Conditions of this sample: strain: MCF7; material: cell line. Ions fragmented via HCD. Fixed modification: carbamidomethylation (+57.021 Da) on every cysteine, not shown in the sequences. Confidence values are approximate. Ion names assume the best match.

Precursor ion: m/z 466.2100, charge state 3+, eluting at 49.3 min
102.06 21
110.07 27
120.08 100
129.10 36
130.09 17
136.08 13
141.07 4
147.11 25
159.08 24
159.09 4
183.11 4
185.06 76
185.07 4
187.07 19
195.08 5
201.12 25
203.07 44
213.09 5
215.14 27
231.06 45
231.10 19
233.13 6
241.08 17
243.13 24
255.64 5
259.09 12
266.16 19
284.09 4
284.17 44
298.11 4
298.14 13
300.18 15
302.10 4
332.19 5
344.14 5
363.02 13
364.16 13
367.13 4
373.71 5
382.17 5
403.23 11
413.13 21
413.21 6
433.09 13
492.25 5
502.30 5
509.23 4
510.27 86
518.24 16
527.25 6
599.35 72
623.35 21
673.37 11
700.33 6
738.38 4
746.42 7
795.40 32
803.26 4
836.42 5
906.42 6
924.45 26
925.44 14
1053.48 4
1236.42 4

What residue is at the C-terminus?
K (lysine).

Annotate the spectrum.
147.11: y1+ +K
284.17: y2+ +H
413.21: y3+ +E
510.27: y4+ +P
255.64: y4++
623.35: y5+ +L
738.38: y6+ +D
795.40: y7+ +G
924.45: y8+ +E
1053.48: y9+ +E
527.25: y9++
231.06: b2+ +DD
344.14: b3+ +I
129.10: y1-H2O+
130.09: y1-NH3+
266.16: y2-H2O+
492.25: y4-H2O+
906.42: y8-H2O+
518.24: y9-H2O++
203.07: a2+
284.09: int(EGD-H2O)
302.10: int(EGD)
364.16: int(PEH)
102.06: imm(E)
110.07: imm(H)

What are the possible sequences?
DDIEEGDLPEHK
Confidence: highly likely, 90%
Close rivals: none

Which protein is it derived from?
LRP chaperone MESD (MESD, Q14696), residues 74 to 85.

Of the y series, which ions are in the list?
y1, y2, y3, y4, y5, y6, y7, y8 and y9.

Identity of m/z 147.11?
The annotation at m/z 147.11 is y1+, which stands for the last residue (K), charge 1+.